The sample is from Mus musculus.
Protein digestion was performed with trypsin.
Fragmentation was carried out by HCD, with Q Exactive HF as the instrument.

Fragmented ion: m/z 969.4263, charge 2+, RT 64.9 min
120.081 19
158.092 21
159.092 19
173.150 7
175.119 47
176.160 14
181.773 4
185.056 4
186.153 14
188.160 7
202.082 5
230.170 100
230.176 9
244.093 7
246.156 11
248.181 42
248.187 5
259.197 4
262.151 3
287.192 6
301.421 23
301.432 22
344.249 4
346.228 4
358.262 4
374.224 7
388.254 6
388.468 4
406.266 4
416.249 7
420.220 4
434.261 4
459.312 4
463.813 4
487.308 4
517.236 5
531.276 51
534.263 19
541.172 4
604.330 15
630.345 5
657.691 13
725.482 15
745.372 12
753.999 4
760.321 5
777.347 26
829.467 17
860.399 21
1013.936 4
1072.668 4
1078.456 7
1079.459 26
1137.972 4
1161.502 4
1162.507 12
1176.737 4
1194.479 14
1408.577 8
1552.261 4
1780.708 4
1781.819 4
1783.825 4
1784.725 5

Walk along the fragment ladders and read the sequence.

The 2+ precursor ion, m/z 969.4263, has neutral mass 1936.838 Da.

Reading the y ions from the C-terminus, with water plus a proton (19.018) as the start:
y1 175.119: +156.101 = R
y2 246.156: +71.037 = A
y4 420.220: +174.064 = a mass that would fit S + S
y5 534.263: +114.043 = N
y7 777.347: +243.084 = possibly D + Q, or E + N, or G + W
y9 1078.456: +301.109 = possibly D + W
The whole peptide (MH+) lies 859.39 above the last y ion, matching residues left unassigned

The b ladder begins at 1.007 (a proton) and is read from the N-terminus:
b1 416.249: +415.242 = W with the terminal +229.16
b2 531.276: +115.027 = D
b3 630.345: +99.069 = V
b4 745.372: +115.027 = D
b5 860.399: +115.027 = D
b7 1161.502: +301.103 = possibly D + W

These steps get as far as [TMT6plex]-WDVDD{301.103}{243.084}N{174.064}AR, leaving the gaps open.

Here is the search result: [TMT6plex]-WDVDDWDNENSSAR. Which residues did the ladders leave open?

Gap 301.103 -> WD (301.106)
Gap 243.084 -> NE (243.086)
Gap 174.064 -> SS (174.064)
Its calculated mass is 1936.839 Da, and the precursor gives 1936.838.

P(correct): 0.99
Peak labels: 230.170 whole tag, 531.276 b2, 175.119 y1, 777.347 y7, 860.399 b5, 158.092 y1-NH3, 534.263 y5, 159.092 imm. W, 745.372 b4, 246.156 y2, 416.249 b1, 1078.456 y9, 388.254 a1, 630.345 b3, 517.236 y5-NH3, 760.321 y7-NH3, 1161.502 b7, 420.220 y4